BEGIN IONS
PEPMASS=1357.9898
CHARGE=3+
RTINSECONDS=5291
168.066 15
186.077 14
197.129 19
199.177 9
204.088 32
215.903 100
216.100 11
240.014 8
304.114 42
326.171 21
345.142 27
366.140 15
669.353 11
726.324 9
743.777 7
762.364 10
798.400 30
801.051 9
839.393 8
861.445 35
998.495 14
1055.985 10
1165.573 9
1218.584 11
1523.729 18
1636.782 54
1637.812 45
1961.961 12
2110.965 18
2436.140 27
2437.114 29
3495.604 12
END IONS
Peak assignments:
internal PV	197.129
b2	216.100
b6-H2O^2	326.171
b3	345.142
b6	669.353
b13^2	762.364
b7	798.400
y7	861.445
y8	998.495
y18^2	1055.985
y21^2	1218.584
b13	1523.729
b14	1636.782
y28^2	1637.812
b17	1961.961
y18	2110.965
y21	2436.140
Best match: [+57.0215]-TGEKPVEPEQELEIPVEPEDISEVDLDHPDLFQNK
Certainty: outside chance, 35%
Lower-ranked matches: none found

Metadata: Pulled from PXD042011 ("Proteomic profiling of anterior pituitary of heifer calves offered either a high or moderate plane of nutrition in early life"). The sample was prepared from Bos taurus. Enzymatic digestion was performed using trypsin. MS/MS on Q Exactive HF, fragmentation by HCD.